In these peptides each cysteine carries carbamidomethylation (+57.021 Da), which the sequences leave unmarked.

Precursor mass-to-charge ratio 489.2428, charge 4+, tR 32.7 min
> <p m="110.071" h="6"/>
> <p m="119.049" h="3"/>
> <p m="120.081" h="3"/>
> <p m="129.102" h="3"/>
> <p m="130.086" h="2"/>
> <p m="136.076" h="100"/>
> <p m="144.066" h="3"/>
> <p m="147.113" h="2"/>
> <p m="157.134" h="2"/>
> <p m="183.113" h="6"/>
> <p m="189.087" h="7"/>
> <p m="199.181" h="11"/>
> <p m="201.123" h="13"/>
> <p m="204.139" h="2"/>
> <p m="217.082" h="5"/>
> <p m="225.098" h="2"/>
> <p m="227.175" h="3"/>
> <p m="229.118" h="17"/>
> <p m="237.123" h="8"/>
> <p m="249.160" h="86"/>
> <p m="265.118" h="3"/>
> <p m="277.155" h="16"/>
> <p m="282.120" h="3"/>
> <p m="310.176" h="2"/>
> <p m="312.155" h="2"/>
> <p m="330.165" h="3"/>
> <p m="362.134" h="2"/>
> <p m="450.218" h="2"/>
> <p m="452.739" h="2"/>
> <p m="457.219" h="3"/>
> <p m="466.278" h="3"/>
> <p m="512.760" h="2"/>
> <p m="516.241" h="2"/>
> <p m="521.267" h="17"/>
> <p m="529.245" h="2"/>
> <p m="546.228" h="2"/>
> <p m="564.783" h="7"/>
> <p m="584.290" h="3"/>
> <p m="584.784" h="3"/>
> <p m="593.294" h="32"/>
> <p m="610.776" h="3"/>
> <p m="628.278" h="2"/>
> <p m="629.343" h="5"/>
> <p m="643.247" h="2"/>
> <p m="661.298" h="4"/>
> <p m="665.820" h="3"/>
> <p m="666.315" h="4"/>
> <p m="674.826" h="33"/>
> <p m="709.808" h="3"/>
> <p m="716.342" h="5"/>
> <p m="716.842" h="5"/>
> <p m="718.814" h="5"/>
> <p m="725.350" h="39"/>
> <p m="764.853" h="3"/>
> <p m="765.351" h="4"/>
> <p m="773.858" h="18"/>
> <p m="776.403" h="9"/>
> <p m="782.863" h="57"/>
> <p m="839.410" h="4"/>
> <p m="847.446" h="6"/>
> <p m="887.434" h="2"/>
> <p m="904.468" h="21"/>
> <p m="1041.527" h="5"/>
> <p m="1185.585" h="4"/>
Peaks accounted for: 110.071 is imm. H; 120.081 is imm. F; 129.102 is y1-H2O; 130.086 is y1-NH3; 136.076 is imm. Y; 147.113 is y1; 189.087 is internal-DT-CO; 199.181 is internal-II-CO; 201.123 is internal-ID-CO; 217.082 is internal-DT; 225.098 is internal-SH; 227.175 is internal-II; 229.118 is internal-ID; 237.123 is internal-TY-CO; 249.160 is a2; 265.118 is internal-TY; 277.155 is b2; 282.120 is internal-GSH; 310.176 is y2; 312.155 is internal-IDT-H2O; 330.165 is internal-IDT; 450.218 is y11(3+); 452.739 is y7(2+); 466.278 is y3; 521.267 is y8(2+); 564.783 is y9(2+); 584.290 is y10-H2O(2+); 584.784 is y10-NH3(2+); 593.294 is y10(2+); 629.343 is y4; 665.820 is y11-H2O(2+); 666.315 is y11-NH3(2+); 674.826 is y11(2+); 716.342 is y12-H2O(2+); 716.842 is y12-NH3(2+); 725.350 is y12(2+); 773.858 is y13-H2O(2+); 776.403 is y5; 782.863 is y13(2+); 839.410 is y14(2+); 847.446 is y6; 887.434 is y7-NH3; 904.468 is y7; 1041.527 is y8; 1185.585 is y10
Likeliest peptide: YIIDTYGSHGAFYRYK 0.99
Modified residues: none | Chemical formula: C93H128N22O25 | Theoretical neutral mass: 1952.9421 Da | Precursor error: -0.0 ppm | Bond coverage: 14 of 15 | Neutral mass: 1952.942 Da

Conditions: Experimental condition: run type: standard. Fragmentation: HCD. Source: synthetic peptides.